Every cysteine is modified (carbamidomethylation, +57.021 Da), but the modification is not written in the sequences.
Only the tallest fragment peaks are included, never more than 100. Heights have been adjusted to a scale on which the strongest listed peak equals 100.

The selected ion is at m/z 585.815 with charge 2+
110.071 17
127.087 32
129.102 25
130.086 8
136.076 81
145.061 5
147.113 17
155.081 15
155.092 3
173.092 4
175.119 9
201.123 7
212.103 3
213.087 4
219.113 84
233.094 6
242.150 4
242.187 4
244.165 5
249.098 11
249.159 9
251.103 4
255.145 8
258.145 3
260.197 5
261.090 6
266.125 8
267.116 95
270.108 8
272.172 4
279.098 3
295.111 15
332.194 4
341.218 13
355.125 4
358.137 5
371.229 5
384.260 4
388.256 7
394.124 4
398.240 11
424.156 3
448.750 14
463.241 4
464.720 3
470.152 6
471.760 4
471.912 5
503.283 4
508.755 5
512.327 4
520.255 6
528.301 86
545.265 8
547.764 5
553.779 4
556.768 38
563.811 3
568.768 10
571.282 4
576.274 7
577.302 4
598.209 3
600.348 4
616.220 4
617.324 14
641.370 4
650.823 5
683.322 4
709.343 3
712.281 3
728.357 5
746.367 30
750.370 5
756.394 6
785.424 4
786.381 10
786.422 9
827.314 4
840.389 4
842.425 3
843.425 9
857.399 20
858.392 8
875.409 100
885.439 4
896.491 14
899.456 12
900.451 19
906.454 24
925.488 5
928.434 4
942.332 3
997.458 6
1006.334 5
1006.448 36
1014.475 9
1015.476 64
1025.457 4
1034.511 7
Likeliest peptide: DIRGETLNPR [90%]
Monoisotopic mass: 1169.6153 Da; Bonds covered: 6 of 9; From protein: Retinol dehydrogenase 13 (Rdh13, Q8CEE7); Position in protein: 81-90; Taxon: Mus musculus; Residues whose order the peaks leave open: R3-E5, T6-L7
Ions assigned:
mz,ion
528.301,y9²⁺
899.456,b8
175.119,y1
255.145,y2-NH3
201.123,a2
925.488,y8-NH3
577.302,parent-NH3²⁺
785.424,b7
463.241,y8-NH3²⁺
600.348,y5
571.282,b5
471.760,y8²⁺
272.172,y2
Apparently also in the isolation window: YMEENDQLK (2+), giving y1 147.113, y2 260.197, b2 295.111, y3 388.256, b3 424.156, y4 503.283, y5 617.324, y6 746.367, y7 875.409, y8 1006.448

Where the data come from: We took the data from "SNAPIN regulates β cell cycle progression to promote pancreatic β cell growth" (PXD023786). Sample species: Mus musculus. The sample: strain: Min6; material: pancreatic beta cell line cells; treatment: anti-Flag pull-down; extract: Flag immunoprecipitation eluate. The peptides result from digestion with trypsin. Fragment spectra were generated by HCD and measured on Orbitrap Fusion Lumos.